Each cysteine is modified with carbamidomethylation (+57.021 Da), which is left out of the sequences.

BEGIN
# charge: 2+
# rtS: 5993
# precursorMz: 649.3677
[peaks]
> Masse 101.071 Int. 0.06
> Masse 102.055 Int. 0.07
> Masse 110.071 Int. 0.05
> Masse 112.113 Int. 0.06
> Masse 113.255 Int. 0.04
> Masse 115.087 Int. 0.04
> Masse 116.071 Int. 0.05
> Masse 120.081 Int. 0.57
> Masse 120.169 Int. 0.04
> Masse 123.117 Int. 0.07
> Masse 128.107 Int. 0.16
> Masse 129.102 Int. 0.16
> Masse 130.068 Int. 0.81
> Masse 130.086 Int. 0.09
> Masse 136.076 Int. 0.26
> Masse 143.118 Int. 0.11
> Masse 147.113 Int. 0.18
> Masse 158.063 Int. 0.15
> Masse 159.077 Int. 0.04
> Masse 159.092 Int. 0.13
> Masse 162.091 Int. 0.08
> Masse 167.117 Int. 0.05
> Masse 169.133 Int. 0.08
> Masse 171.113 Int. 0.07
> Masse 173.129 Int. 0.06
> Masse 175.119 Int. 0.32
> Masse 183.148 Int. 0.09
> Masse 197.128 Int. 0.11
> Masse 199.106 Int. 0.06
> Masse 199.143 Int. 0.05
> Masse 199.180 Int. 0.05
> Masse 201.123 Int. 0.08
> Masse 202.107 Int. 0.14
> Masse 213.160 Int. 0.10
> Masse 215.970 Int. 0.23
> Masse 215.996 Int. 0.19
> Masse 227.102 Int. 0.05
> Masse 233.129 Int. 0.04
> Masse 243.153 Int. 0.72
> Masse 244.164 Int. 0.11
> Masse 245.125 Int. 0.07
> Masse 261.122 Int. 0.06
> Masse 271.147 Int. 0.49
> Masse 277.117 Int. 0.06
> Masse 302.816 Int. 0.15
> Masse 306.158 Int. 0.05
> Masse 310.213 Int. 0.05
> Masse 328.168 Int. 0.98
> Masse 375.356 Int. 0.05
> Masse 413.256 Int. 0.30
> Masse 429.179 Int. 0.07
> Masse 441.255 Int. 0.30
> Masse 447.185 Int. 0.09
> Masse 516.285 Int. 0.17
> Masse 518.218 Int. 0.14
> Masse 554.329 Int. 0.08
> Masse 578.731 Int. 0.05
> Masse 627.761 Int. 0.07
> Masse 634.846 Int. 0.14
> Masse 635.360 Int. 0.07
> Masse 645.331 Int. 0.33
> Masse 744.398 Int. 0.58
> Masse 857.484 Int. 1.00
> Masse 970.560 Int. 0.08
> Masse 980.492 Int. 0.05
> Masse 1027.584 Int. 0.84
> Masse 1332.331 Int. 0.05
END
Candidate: (+26.02)-MLGILVENQVR, probability 0.85; something else, probability 0.15
Modifications: an acetaldehyde adduct on the N-terminus
Calculated monoisotopic mass: 1296.7224 Da
Error: -1.2 ppm
Cleavages seen: 8 of 10
Taxon: Mus musculus
Observed mass: 1296.721 Da
Peak identities: y1 at 175.119 | y4 at 516.285 | y5 at 645.331 | y6 at 744.398 | y7 at 857.484 | y8 at 970.560 | y9 at 1027.584 | b1 at 158.063 | b2 at 271.147 | b3 at 328.168 | b4 at 441.255 | b5 at 554.329 | a1 at 130.068 | a2 at 243.153 | a4 at 413.256 | internal-LG-CO at 143.118 | internal-LG at 171.113 | internal-LV at 213.160 | Imm-Q at 101.071 | Imm-E at 102.055

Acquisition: Sample from Mus musculus. For digestion, trypsin was used. Fragmentation by HCD.